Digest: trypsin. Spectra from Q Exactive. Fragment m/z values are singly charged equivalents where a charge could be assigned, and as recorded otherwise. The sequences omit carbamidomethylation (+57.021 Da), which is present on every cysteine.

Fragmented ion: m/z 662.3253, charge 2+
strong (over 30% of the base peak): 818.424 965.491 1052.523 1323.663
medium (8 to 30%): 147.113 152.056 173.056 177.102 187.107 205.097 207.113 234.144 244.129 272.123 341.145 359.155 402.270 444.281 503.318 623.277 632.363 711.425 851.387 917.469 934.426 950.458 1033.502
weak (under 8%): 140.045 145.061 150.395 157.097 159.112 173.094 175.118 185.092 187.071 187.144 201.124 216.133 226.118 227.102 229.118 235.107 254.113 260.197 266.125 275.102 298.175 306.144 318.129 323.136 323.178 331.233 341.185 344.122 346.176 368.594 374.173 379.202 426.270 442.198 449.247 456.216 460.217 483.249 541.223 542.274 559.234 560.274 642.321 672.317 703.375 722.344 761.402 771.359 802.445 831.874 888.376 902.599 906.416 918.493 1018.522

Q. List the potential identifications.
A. DGVSFGEETAALK
Reliability: 99%

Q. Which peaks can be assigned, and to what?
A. 145.061: a2 | 147.113: y1 | 157.097: int GV | 159.112: int VS-CO | 173.056: b2 | 173.094: int TA | 177.102: int FG-CO | 187.071: int GE | 187.107: int VS | 205.097: int FG | 207.113: int SF-CO | 235.107: int SF | 244.129: a3 | 254.113: b3-H2O | 260.197: y2 | 272.123: b3 | 331.233: y3 | 341.145: b4-H2O | 359.155: b4 | 402.270: y4 | 483.249: y9++ | 503.318: y5 | 632.363: y6 | 761.402: y7 | 818.424: y8 | 965.491: y9 | 1052.523: y10

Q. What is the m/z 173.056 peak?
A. The peak at m/z 173.056 is assigned to b2, which represents the first 2 residues (DG), charge 1+.

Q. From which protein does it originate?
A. Piwi domain-containing protein (csr-1, H2KZD5), residues 844 to 856.